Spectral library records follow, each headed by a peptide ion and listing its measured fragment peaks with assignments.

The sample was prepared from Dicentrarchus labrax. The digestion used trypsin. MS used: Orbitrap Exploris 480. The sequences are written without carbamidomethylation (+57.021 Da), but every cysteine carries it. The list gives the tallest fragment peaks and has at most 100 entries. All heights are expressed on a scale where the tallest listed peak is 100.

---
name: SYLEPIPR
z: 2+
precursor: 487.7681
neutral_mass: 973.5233
mz: [120.081, 129.102, 130.086, 133.043, 136.076, 141.066, 143.118, 147.113, 155.118, 157.108, 161.074, 167.094, 172.072, 173.128, 175.119, 183.113, 185.165, 187.108, 189.069, 190.065, 195.089, 198.087, 201.033, 203.118, 204.080, 210.087, 215.139, 216.136, 218.059, 223.108, 226.119, 232.075, 234.144, 235.116, 241.657, 243.134, 251.103, 251.126, 251.175, 252.103, 255.144, 258.090, 268.201, 272.171, 283.144, 300.491, 309.157, 311.139, 342.203, 347.101, 349.099, 351.198, 364.187, 368.520, 381.703, 404.122, 430.750, 441.721, 450.232, 452.711, 461.228, 470.229, 478.214, 478.743, 479.757, 482.308, 510.329, 543.767, 544.254, 552.278, 564.322, 593.354, 601.278, 606.299, 609.400, 609.791, 611.352, 636.302, 636.798, 645.310, 688.360, 701.386, 702.377, 705.381, 706.381, 716.820, 720.377, 724.436, 725.321, 725.465, 744.828, 745.373, 745.822, 753.836, 762.401, 783.439, 784.436, 819.361, 882.440, 939.455]
intensity: [52, 18, 5, 11, 100, 2, 2, 8, 5, 2, 2, 3, 2, 2, 8, 2, 4, 2, 3, 3, 4, 4, 3, 15, 3, 2, 4, 2, 7, 31, 2, 2, 5, 2, 3, 5, 12, 3, 10, 2, 6, 2, 2, 12, 34, 3, 2, 6, 2, 3, 3, 2, 3, 2, 6, 2, 3, 4, 8, 3, 2, 2, 2, 14, 2, 28, 2, 4, 3, 34, 2, 2, 3, 3, 2, 13, 8, 2, 3, 16, 3, 2, 2, 2, 9, 2, 2, 15, 4, 5, 2, 12, 3, 20, 6, 2, 5, 2, 2, 2]
annotation: [null, null, null, null, "Y immonium", null, null, null, null, "y1-H2O", null, null, null, null, "y1", null, null, null, null, null, null, null, null, null, null, null, null, null, null, "a2", null, null, null, null, "y4 2+", null, "b2", null, null, null, "y2-NH3", null, null, "y2", null, null, null, null, null, null, null, null, "b3", null, null, null, null, null, null, null, null, null, null, null, null, "y4", null, null, null, null, null, null, null, null, null, null, "y5", null, null, null, null, null, null, null, null, null, null, "y6", null, null, null, null, null, null, null, null, null, null, null, null]
Confidence: almost certain, 99%

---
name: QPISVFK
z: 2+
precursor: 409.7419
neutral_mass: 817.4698
mz: [120.081, 129.102, 130.086, 136.076, 143.118, 147.113, 155.118, 157.097, 158.094, 158.901, 169.134, 171.077, 171.113, 172.071, 175.119, 177.103, 181.097, 183.113, 183.150, 185.055, 186.123, 187.107, 191.118, 201.124, 207.621, 208.108, 209.091, 214.088, 214.118, 217.623, 219.080, 226.121, 226.630, 228.134, 230.150, 232.140, 235.142, 242.188, 247.076, 248.161, 259.143, 270.181, 272.125, 276.170, 282.181, 294.182, 299.172, 302.665, 319.866, 322.188, 338.181, 339.206, 345.715, 362.102, 362.185, 365.219, 376.716, 378.236, 379.211, 388.202, 391.198, 393.254, 400.737, 414.233, 433.260, 436.230, 437.240, 477.130, 479.298, 480.283, 490.191, 507.291, 508.288, 510.295, 522.305, 533.249, 545.285, 548.290, 550.273, 561.240, 579.313, 593.363, 605.220, 606.324, 612.668, 619.364, 620.364, 624.333, 626.367, 654.360, 663.353, 664.366, 671.326, 703.353, 718.308, 719.428, 720.378, 752.432, 814.350, 832.344]
intensity: [40, 100, 30, 22, 32, 40, 2, 11, 2, 2, 6, 4, 7, 2, 11, 2, 14, 4, 3, 2, 4, 4, 2, 8, 4, 7, 22, 2, 4, 2, 2, 4, 6, 3, 4, 4, 12, 2, 2, 15, 4, 2, 2, 5, 3, 33, 5, 3, 2, 3, 4, 4, 2, 3, 2, 2, 6, 2, 4, 3, 6, 3, 36, 6, 7, 31, 6, 3, 7, 36, 3, 17, 3, 3, 2, 14, 2, 5, 74, 4, 6, 14, 3, 3, 2, 2, 4, 11, 5, 8, 11, 3, 4, 7, 2, 3, 69, 12, 3, 3]
annotation: ["F immonium", "y1-H2O", "y1-NH3", null, null, "y1", null, null, null, null, null, null, null, null, null, null, null, null, null, null, null, null, null, null, null, "b2-H2O", "b2-NH3", null, null, null, null, "b2", null, null, null, null, null, null, null, null, null, null, null, "y2-H2O", null, "y2", null, null, null, null, null, "b3", "y6 2+", null, null, null, null, null, null, null, null, "y3", "p-H2O 2+", null, null, null, null, null, null, "y4", null, "b5-H2O", null, null, null, null, null, null, null, null, null, "y5", null, null, null, null, null, null, null, "b6-H2O", null, null, null, null, null, null, null, null, null, null]
Confidence: almost certain, 98%

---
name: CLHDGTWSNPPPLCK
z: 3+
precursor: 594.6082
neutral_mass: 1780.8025
mz: [120.081, 126.055, 129.102, 130.065, 130.085, 133.043, 136.076, 139.086, 143.118, 147.113, 155.117, 159.091, 167.081, 167.118, 169.097, 171.113, 175.119, 187.107, 195.113, 201.123, 202.082, 203.121, 226.156, 242.185, 244.165, 246.126, 251.121, 253.093, 260.197, 278.114, 279.115, 285.008, 290.186, 307.143, 307.669, 316.150, 317.218, 318.182, 336.137, 355.070, 356.196, 357.067, 396.191, 400.250, 405.249, 411.179, 412.677, 420.226, 421.226, 421.682, 449.222, 464.287, 467.227, 474.271, 486.228, 486.310, 517.283, 518.278, 526.206, 530.273, 539.252, 560.289, 565.280, 576.285, 577.320, 583.293, 586.293, 614.332, 627.842, 633.373, 652.412, 656.279, 666.265, 667.280, 684.273, 695.331, 701.300, 704.407, 711.385, 751.483, 763.399, 798.484, 810.310, 811.335, 825.419, 828.325, 842.356, 852.350, 870.355, 911.525, 912.472, 939.372, 940.398, 956.430, 957.400, 974.427, 1002.524, 1053.408, 1054.425, 1071.428]
intensity: [3, 3, 23, 21, 7, 3, 11, 2, 4, 27, 1, 16, 2, 1, 3, 3, 3, 8, 1, 2, 3, 2, 2, 4, 16, 2, 15, 2, 18, 2, 25, 2, 2, 5, 9, 6, 61, 7, 100, 6, 23, 3, 12, 2, 1, 5, 2, 2, 45, 5, 17, 27, 2, 1, 2, 4, 10, 3, 2, 1, 2, 11, 2, 7, 7, 2, 1, 33, 2, 3, 2, 2, 5, 2, 10, 1, 2, 4, 32, 2, 2, 4, 5, 3, 3, 2, 2, 3, 5, 4, 2, 8, 4, 2, 4, 2, 2, 1, 2, 6]
annotation: [null, null, "y1-H2O", null, "y1-NH3", "a1", null, null, null, "y1", null, "W immonium", null, null, null, null, null, null, null, null, null, null, null, null, null, "a2", null, null, null, null, null, null, null, "y2", "y5 2+", null, null, null, null, null, "y6 2+", null, null, null, "int. PPPL", "b3", null, "y3", null, null, null, null, null, null, null, null, "y4", null, "b4", null, null, null, "int. PPPLC", null, null, null, null, "y5", null, null, null, "a6", "b6-H2O", null, "b6", null, null, null, "y6", null, null, null, null, null, "y7", null, "a7", "b7-H2O", "b7", null, null, "b8-H2O", null, null, null, null, null, "b9-H2O", null, "b9"]
Confidence: almost certain, 99%

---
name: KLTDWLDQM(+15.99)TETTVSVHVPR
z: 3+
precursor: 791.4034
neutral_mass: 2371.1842
mz: [120.081, 129.102, 130.065, 130.086, 133.043, 136.076, 147.113, 159.076, 159.092, 171.113, 175.120, 185.093, 187.144, 197.129, 200.139, 201.087, 201.124, 213.087, 215.140, 218.149, 233.129, 254.654, 261.123, 272.173, 332.160, 355.703, 371.240, 461.203, 508.299, 532.253, 570.319, 575.309, 607.380, 644.335, 649.332, 660.310, 661.304, 662.301, 668.826, 671.314, 688.301, 690.344, 694.403, 695.416, 731.347, 747.357, 756.375, 757.435, 769.368, 773.388, 774.385, 775.373, 782.351, 782.881, 786.398, 789.405, 793.471, 794.464, 855.448, 856.393, 858.378, 865.416, 872.454, 876.439, 877.453, 889.407, 892.424, 894.523, 895.507, 921.404, 922.429, 965.468, 971.443, 983.473, 984.464, 993.473, 994.464, 995.572, 1000.502, 1002.520, 1005.490, 1019.457, 1027.482, 1037.468, 1039.583, 1040.563, 1054.510, 1064.508, 1066.516, 1076.520, 1100.568, 1101.569, 1102.574, 1124.615, 1134.546, 1147.546, 1225.670, 1226.620, 1239.586, 1336.628]
intensity: [47, 100, 10, 16, 27, 72, 34, 9, 21, 8, 30, 13, 21, 10, 9, 8, 12, 10, 17, 9, 19, 12, 13, 44, 12, 10, 15, 9, 24, 9, 9, 10, 12, 9, 13, 9, 9, 12, 17, 26, 17, 21, 46, 15, 10, 12, 8, 15, 9, 16, 22, 10, 11, 9, 13, 12, 25, 9, 10, 8, 13, 9, 13, 26, 9, 12, 9, 27, 9, 10, 20, 10, 10, 9, 13, 13, 9, 31, 11, 8, 24, 9, 8, 9, 23, 9, 11, 13, 8, 28, 9, 9, 10, 13, 15, 9, 15, 9, 17, 19]
annotation: [null, null, null, null, null, null, null, null, "W immonium", null, "y1", null, null, null, null, null, null, null, null, null, null, "y4 2+", null, "y2", null, null, "y3", null, "y4", null, null, null, null, "b5", null, null, null, null, null, null, null, null, "y6", null, null, null, null, "b6", null, null, null, null, null, null, null, null, "y7", null, null, null, null, null, "b7", null, null, null, null, "y8", null, null, null, null, null, "b8-NH3", null, null, null, "y9", "b8", null, null, null, null, null, null, null, null, null, null, null, null, null, null, "y10", null, "b9", "y11", null, null, null]
Confidence: almost certain, 99%

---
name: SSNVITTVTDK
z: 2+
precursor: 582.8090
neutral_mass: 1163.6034
mz: [120.081, 129.066, 129.102, 130.086, 136.076, 141.103, 147.077, 147.113, 159.077, 166.061, 169.097, 175.072, 175.119, 178.098, 180.993, 185.092, 186.124, 187.072, 187.144, 193.072, 201.124, 202.083, 214.120, 215.140, 223.155, 234.124, 246.182, 251.151, 258.109, 262.142, 274.188, 278.082, 280.141, 289.115, 313.153, 322.188, 342.613, 343.163, 350.222, 351.619, 360.188, 363.187, 378.142, 388.182, 401.211, 405.733, 411.248, 413.091, 417.218, 419.204, 436.231, 445.748, 454.260, 456.245, 458.665, 462.258, 465.251, 473.124, 482.284, 489.779, 518.169, 519.179, 526.189, 527.194, 531.177, 540.185, 546.193, 554.699, 560.199, 563.305, 568.714, 573.789, 574.299, 587.341, 595.370, 624.185, 642.198, 646.310, 648.311, 664.352, 684.220, 687.346, 701.217, 702.226, 723.429, 759.417, 777.437, 788.401, 800.229, 810.462, 817.261, 826.371, 876.507, 888.388, 907.512, 916.321, 951.464, 990.539, 991.555, 1035.405]
intensity: [19, 11, 47, 11, 16, 9, 16, 30, 10, 19, 10, 15, 60, 9, 9, 9, 25, 29, 19, 31, 7, 7, 10, 8, 27, 16, 12, 36, 11, 10, 16, 37, 7, 34, 11, 17, 10, 7, 9, 28, 24, 29, 10, 24, 7, 9, 15, 14, 6, 13, 24, 9, 80, 11, 20, 12, 9, 8, 27, 24, 8, 13, 15, 15, 6, 56, 8, 43, 18, 15, 13, 13, 7, 7, 23, 15, 11, 7, 89, 70, 11, 13, 10, 24, 18, 8, 100, 8, 7, 38, 8, 7, 20, 29, 52, 16, 12, 14, 9, 7]
annotation: [null, null, "y1-H2O", "y1-NH3", null, null, "a2", "y1", null, null, null, "b2", null, null, null, null, null, null, null, null, null, null, null, null, null, null, null, null, null, "y2", null, null, null, "b3", null, null, null, null, null, null, "a4", "y3", null, "b4", null, null, null, null, null, null, null, null, null, null, null, "y4", null, null, null, null, null, null, null, null, null, null, null, null, null, "y5", null, null, "p-NH3 2+", null, null, null, null, null, null, "y6", null, null, null, null, null, "y7-H2O", "y7", null, null, null, null, null, "y8", null, null, null, null, "y9", null, null]
Confidence: almost certain, 99%